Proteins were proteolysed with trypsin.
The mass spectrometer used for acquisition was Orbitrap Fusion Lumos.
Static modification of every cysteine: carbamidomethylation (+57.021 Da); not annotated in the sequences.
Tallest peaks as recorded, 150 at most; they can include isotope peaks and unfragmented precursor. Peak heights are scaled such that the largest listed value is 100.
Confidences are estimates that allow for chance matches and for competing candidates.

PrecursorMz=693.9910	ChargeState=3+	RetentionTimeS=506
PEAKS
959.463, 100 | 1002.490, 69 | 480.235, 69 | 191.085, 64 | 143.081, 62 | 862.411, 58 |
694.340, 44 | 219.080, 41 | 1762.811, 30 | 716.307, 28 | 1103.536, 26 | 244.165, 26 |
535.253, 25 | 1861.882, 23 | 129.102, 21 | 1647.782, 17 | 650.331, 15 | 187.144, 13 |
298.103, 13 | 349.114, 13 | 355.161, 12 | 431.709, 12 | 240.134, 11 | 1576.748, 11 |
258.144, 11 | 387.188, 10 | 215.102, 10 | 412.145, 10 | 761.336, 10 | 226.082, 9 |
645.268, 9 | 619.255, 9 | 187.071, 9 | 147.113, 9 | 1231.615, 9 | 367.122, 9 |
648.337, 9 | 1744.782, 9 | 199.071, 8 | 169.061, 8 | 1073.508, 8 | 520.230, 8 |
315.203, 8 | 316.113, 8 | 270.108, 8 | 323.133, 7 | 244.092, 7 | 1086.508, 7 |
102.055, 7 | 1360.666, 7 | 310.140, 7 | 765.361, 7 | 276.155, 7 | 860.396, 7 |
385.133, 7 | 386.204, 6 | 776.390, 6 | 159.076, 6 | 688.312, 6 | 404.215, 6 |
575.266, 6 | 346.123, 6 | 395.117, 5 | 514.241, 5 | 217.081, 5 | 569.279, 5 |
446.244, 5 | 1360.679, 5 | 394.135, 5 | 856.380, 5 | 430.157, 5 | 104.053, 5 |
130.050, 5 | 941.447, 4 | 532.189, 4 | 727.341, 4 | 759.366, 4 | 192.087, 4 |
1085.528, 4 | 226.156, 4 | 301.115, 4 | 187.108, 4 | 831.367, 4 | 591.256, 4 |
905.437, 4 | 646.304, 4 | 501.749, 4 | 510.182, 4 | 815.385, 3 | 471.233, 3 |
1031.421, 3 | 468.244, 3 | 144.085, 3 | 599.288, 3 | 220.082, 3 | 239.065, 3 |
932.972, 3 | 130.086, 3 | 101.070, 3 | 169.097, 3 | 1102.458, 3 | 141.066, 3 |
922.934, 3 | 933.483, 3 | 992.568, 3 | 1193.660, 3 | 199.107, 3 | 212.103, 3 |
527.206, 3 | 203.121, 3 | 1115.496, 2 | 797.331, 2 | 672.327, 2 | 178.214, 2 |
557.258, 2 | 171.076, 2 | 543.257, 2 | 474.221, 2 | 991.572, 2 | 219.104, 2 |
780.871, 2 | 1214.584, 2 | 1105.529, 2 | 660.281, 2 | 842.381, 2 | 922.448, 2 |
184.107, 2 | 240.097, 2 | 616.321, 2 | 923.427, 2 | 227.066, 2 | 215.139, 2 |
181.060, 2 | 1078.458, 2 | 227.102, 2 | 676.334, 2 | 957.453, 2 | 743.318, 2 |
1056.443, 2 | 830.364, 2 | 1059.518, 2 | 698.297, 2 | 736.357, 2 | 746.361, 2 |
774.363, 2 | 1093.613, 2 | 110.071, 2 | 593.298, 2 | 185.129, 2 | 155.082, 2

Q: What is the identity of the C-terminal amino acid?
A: K, lysine.

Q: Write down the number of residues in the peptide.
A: The peptide is 18 residues long.

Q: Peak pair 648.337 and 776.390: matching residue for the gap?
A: The two peaks differ by 128.053; this matches glutamine (Q), residue mass 128.059.

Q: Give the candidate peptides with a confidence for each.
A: SMVDASEEKTPEQIMQEK [0.99]

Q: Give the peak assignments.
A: 101.070 [imm Q], 102.055 [imm E], 104.053 [imm M], 129.102 [y_1-H2O], 130.086 [y_1-NH3], 147.113 [y_1], 191.085 [a_2], 192.087 [a_2 M+1], 219.080 [b_2], 220.082 [b_2 M+1], 258.144 [y_2-H2O], 276.155 [y_2], 346.123 [internal-SEE], 355.161 [internal-PEQ], 386.204 [y_3-H2O], 387.188 [y_3-NH3], 404.215 [y_3], 468.244 [internal-PEQI], 474.221 [internal-SEEK], 501.749 [y_8 2+], 535.253 [y_4], 599.288 [internal-PEQIM], 616.321 [y_10 2+], 648.337 [y_5], 672.327 [y_11-NH3 2+], 688.312 [precursor-NH3 3+], 727.341 [internal-PEQIMQ], 736.357 [y_12-H2O 2+], 759.366 [y_6-NH3], 776.390 [y_6], 815.385 [y_14-H2O 2+], 830.364 [b_15-NH3 2+], 905.437 [y_7], 922.934 [y_16-NH3 2+], 923.427 [y_16-NH3 2+ M+1], 1002.490 [y_8], 1085.528 [y_9-H2O], 1086.508 [y_9-NH3], 1103.536 [y_9], 1360.679 [y_11], 1576.748 [y_13], 1647.782 [y_14], 1762.811 [y_15], 1861.882 [y_16]
Probably co-isolated: EGENPPDGFMAPK, 2+, precursor 694.81. Ions: 187.071 [b_2], 244.165 [y_2], 315.203 [y_3], 316.113 [b_3], 430.157 [b_4], 446.244 [y_4], 527.206 [b_5], 650.331 [y_6], 765.361 [y_7], 862.411 [y_8], 959.463 [y_9], 1073.508 [y_10]